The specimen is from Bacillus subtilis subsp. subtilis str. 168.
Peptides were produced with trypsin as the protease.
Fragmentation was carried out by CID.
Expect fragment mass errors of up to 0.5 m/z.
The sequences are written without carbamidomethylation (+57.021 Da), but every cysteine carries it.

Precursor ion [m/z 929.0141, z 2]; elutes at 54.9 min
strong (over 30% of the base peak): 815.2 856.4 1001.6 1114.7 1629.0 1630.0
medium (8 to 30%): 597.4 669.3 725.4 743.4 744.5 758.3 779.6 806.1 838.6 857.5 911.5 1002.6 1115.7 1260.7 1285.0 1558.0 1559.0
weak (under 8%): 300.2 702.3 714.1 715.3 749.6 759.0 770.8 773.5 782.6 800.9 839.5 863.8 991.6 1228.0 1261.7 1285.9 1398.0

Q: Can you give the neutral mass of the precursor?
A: Applying (m/z − 1.00728) × 2 yields 1856.014 Da.

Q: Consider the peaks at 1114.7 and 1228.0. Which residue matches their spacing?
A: Delta = 113.3; match: leucine or isoleucine (L/I) (residue mass 113.1).

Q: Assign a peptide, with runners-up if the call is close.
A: {"AESGDLGILPGHIPTVAPL": 0.99}

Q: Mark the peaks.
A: 300.2 y3, 597.4 y6, 715.3 a8, 725.4 b8-H2O, 743.4 b8, 744.5 b8 isotope, 779.6 b16++, 806.1 b17-H2O++, 815.2 b17++, 838.6 b9-H2O, 839.5 b9-H2O isotope, 856.4 b9, 857.5 b9 isotope, 863.8 b18++, 1001.6 y10, 1002.6 y10 isotope, 1114.7 y11, 1115.7 y11 isotope, 1228.0 y12, 1260.7 b13, 1261.7 b13 isotope, 1285.0 y13, 1285.9 y13 isotope, 1398.0 y14, 1558.0 b16, 1559.0 b16 isotope, 1629.0 b17, 1630.0 b17 isotope

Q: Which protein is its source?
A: ATP synthase epsilon chain (atpC, P37812), residues 27 to 45.

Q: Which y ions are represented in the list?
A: y3, y6, y10, y11, y12, y13 and y14.